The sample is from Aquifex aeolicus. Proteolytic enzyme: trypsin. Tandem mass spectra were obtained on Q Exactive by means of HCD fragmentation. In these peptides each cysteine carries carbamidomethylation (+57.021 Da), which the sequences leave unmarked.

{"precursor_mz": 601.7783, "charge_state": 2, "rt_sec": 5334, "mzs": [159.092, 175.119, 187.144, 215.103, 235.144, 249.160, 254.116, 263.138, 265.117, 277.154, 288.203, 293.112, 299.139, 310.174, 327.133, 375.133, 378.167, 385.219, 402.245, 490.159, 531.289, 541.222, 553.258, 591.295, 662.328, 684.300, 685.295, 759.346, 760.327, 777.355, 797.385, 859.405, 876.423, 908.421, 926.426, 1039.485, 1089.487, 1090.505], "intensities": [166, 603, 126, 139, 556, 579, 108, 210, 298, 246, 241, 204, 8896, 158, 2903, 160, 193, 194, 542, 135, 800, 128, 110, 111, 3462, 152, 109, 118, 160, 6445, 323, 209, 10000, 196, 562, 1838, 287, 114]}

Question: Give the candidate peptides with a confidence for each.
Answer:
* YYVDMENIR [very strong]

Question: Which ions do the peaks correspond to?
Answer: y1 at 175.119 | VD internal at 215.103 | YV-CO internal at 235.144 | YV internal at 263.138 | y2 at 288.203 | a2 at 299.139 | b2 at 327.133 | MEN internal at 375.133 | YVD internal at 378.167 | y3-NH3 at 385.219 | y3 at 402.245 | DMEN internal at 490.159 | y4 at 531.289 | y5 at 662.328 | y6-H2O at 759.346 | y6-NH3 at 760.327 | y6 at 777.355 | y7-NH3 at 859.405 | y7 at 876.423 | y8 at 1039.485

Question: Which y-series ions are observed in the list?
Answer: y1, y2, y3, y4, y5, y6, y7 and y8.

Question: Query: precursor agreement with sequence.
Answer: The m/z should be 601.7792 in theory, so the error is -1.4 ppm.